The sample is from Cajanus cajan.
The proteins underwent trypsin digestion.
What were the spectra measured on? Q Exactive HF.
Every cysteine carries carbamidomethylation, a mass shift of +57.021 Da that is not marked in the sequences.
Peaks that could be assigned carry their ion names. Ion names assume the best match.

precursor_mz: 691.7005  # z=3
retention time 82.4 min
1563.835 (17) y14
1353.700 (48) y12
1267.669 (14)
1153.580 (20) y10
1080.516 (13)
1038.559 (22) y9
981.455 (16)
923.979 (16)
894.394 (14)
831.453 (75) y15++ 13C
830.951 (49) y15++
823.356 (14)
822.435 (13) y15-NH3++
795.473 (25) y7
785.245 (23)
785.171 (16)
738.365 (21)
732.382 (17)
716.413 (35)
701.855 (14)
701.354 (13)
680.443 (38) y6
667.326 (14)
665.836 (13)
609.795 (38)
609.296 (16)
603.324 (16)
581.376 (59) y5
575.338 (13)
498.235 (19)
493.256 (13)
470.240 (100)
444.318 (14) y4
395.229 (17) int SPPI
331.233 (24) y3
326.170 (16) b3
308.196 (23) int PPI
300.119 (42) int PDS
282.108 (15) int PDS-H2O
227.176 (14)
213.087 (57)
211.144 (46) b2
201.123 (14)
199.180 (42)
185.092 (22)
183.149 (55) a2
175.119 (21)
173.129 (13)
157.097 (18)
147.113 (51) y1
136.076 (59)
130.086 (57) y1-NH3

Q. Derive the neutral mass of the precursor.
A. Using (m/z − 1.00728) × 3, the mass is 2072.080 Da.

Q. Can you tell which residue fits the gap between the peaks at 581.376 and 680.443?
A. With a residue mass of 99.068, valine (V) matches the gap of 99.067.

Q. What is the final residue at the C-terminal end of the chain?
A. K, lysine.

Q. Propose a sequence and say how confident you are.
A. LPDSPPISLDDQDVHIALK (high, 99%)

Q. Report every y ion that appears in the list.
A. y1, y3, y4, y5, y6, y7, y9, y10, y12, y14 and y15.

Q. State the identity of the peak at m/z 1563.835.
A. Peak at m/z 1563.835, assigned y14: the last 14 residues (PISLDDQDVHIALK), charge 1+.